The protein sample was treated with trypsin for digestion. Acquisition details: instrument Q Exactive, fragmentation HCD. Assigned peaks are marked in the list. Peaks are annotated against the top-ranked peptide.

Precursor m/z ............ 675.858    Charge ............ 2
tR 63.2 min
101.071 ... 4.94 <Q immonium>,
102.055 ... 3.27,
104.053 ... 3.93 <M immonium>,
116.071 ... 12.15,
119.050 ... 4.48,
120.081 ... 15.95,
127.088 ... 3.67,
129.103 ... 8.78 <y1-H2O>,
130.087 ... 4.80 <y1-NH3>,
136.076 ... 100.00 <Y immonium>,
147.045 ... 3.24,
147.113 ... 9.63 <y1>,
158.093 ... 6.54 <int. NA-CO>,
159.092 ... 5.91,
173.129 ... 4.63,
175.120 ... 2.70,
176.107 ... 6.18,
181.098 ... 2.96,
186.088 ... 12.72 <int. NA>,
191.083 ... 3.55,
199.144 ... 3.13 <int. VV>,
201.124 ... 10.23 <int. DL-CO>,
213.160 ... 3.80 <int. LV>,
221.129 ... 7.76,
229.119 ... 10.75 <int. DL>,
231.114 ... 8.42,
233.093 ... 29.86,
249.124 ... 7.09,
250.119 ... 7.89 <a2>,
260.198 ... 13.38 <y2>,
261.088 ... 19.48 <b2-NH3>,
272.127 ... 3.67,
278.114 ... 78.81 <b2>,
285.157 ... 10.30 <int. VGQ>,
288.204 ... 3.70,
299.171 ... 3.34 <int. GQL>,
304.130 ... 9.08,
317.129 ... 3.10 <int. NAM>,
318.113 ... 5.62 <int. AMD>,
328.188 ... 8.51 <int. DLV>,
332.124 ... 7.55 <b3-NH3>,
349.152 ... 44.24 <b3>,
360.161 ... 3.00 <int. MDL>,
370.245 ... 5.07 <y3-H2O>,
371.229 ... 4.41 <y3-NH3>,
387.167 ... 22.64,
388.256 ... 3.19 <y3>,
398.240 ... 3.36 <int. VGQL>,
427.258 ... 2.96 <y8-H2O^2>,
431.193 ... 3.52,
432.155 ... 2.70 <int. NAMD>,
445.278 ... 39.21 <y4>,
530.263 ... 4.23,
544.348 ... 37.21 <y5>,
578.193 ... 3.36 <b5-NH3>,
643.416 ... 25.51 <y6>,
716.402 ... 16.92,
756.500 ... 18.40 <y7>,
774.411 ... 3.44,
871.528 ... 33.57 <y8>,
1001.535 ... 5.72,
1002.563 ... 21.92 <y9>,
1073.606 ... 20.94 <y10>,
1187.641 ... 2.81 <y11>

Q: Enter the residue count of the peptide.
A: The peptide is 12 residues long.

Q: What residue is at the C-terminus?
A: K, that is, lysine.

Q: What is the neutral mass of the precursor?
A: M = (m/z − 1.00728) × 2 = 1349.701 Da.

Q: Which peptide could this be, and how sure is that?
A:
- YNAMDLVVGQLK: 99%

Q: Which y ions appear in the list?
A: y1, y2, y3, y4, y5, y6, y7, y8, y9, y10 and y11.

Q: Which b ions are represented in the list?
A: b2 and b3.